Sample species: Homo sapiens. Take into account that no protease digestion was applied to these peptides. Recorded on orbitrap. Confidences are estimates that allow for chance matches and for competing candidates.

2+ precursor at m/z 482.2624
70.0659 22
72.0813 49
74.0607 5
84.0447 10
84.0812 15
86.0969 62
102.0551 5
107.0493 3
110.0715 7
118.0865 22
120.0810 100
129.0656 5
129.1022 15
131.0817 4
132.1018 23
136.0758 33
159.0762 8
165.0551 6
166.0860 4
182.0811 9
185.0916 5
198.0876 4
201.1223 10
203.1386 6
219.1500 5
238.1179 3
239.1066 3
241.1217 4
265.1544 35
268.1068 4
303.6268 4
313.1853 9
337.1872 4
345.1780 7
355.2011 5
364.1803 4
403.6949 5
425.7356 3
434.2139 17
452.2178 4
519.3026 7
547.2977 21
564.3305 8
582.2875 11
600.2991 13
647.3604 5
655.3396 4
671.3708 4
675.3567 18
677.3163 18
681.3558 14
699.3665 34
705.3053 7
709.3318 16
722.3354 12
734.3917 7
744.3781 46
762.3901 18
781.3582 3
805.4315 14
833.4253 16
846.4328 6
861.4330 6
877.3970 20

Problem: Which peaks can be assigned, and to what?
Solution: 120.08 -> immonium F; 72.08 -> immonium V; 265.15 -> y_2; 699.37 -> b_7; 70.07 -> immonium P; 118.09 -> y_1; 84.08 -> immonium K-17; 681.36 -> b_7-18; 600.30 -> b_6; 582.29 -> b_6-18; 345.18 -> b_3; 846.43 -> b_8; 74.06 -> immonium T; 671.37 -> a_7; 241.12 -> b_5-18^2

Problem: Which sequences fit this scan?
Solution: KTDPGTVFV
Assignment confidence: highly likely

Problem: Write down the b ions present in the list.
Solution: b3, b6, b7 and b8.

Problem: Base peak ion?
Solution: What appears at m/z 120.0810 is immonium F, namely the immonium ion of phenylalanine.